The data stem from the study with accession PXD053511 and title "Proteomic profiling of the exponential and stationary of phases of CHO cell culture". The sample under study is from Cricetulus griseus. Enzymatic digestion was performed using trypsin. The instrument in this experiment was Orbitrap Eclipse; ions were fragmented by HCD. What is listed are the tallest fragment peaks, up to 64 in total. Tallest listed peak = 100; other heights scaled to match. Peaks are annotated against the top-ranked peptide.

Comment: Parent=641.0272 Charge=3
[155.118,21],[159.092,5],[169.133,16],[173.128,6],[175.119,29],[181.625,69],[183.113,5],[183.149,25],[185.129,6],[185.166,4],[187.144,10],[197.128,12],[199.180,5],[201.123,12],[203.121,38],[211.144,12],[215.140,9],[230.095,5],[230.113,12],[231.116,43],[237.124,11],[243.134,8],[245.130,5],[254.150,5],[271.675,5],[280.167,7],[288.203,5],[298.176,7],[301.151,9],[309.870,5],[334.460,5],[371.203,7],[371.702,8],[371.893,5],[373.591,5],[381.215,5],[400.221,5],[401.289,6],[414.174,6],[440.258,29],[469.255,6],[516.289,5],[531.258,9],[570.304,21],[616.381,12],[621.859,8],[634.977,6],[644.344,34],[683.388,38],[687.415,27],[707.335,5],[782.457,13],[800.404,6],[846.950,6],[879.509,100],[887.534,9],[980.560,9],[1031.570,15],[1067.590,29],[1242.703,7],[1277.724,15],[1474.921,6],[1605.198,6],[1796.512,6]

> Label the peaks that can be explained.
internal PV-CO at 169.133, internal IS-CO at 173.128, y_1 at 175.119, internal IS-H2O at 183.113, internal PI-CO at 183.149, internal IT-CO at 187.144, internal PV at 197.128, internal IS at 201.123, a_2 at 203.121, internal PI at 211.144, internal IT at 215.140, internal TGA at 230.113, b_2 at 231.116, internal MI at 245.130, internal PIS-H2O at 280.167, internal PIS at 298.176, internal TGAA at 301.151, y_7^2+ at 440.258, y_3 at 469.255, y_4 at 570.304, b_7 at 644.344, y_5 at 683.388, y_6 at 782.457, y_7 at 879.509, y_8 at 980.560, y_9 at 1067.590, y_11 at 1277.724

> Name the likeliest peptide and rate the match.
VMITGAAPISTPVLTFFR
Assignment confidence: secure

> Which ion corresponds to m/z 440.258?
Peak m/z 440.258 -> y_7^2+: the last 7 residues (PVLTFFR), charge 2+.